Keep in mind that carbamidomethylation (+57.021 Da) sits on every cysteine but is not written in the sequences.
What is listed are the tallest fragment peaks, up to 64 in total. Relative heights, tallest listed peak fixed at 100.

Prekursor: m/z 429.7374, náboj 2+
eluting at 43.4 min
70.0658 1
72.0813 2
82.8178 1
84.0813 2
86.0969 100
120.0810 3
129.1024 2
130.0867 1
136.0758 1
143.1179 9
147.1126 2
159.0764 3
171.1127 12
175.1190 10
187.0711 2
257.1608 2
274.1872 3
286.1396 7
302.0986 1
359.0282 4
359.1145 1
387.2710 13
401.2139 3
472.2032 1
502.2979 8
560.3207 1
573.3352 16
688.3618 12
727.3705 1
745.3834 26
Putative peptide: LGDADLVR
Confidence: very high
Formula: C36H63N11O13; Calculated mass: 857.4607 Da; Mass error: -0.5 ppm; Backbone bonds with an ion: 7 of 7; From protein: Pullulanase, type I (pulA, D8DXY8); Position in protein: 535-542; Protein's organism: Segatella baroniae; Residues the ladder does not order: none
Fragment annotation:
mz,ion
72.0813,V immonium
86.0969,L/I immonium
143.1179,a(2)
159.0764,int(DA-CO)
171.1127,b(2)
175.1190,y(1)
187.0711,int(DA)
257.1608,y(2)-NH3
274.1872,y(2)
286.1396,b(3)
302.0986,int(DAD)
387.2710,y(3)
472.2032,b(5)
502.2979,y(4)
573.3352,y(5)
688.3618,y(6)
727.3705,y(7)-H2O
745.3834,y(7)

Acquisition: Species of origin: Segatella baroniae B14. Conditions of this sample: strain: B14; material: cells; medium: M2-B. Proteins were proteolysed with trypsin. Data were collected with HCD fragmentation on Q Exactive HF.